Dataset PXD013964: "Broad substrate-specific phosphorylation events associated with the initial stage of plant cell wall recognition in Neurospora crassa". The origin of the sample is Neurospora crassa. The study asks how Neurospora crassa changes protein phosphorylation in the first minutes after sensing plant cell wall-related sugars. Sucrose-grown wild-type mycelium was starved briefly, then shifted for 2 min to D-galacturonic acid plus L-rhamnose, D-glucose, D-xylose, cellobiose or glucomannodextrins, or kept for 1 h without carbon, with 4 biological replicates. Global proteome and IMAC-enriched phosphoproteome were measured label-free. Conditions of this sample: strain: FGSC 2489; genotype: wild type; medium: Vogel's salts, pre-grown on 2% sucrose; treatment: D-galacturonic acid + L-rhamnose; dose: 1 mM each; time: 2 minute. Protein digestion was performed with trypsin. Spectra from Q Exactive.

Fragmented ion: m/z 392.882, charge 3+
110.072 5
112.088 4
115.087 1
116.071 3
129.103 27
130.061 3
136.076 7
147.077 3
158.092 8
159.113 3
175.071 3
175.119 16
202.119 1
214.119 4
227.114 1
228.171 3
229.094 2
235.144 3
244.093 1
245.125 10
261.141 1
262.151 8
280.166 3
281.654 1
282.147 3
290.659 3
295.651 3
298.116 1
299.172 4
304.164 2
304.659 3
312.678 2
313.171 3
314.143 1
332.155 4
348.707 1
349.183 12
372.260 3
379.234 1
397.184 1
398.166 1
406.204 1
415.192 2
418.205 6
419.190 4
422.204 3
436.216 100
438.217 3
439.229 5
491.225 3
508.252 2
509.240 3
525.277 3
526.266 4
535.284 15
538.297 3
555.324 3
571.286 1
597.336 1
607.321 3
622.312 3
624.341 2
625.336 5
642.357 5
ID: VKVNNSVSSSR (98%)
PTMs: none
Monoisotopic mass: 1175.6258 Da
Backbone bonds with an ion: 7 of 10
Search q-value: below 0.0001
Taxon: Neurospora crassa
Matched peaks: 112.088 = Imm-R-NH3; 147.077 = internal-SS-CO; 158.092 = y1-NH3+; 175.071 = internal-SS; 175.119 = y1+; 214.119 = internal-VN; 228.171 = b2+; 229.094 = internal-NN; 245.125 = y2-NH3+; 262.151 = y2+; 312.678 = b6-H2O++; 313.171 = b6-NH3++; 332.155 = y3-NH3+; 349.183 = y3+; 415.192 = internal-VNNS; 418.205 = y4-H2O+; 419.190 = y4-NH3+; 436.216 = y4+; 535.284 = y5+; 538.297 = b5-NH3+; 555.324 = b5+; 622.312 = y6+; 624.341 = b6-H2O+; 625.336 = b6-NH3+; 642.357 = b6+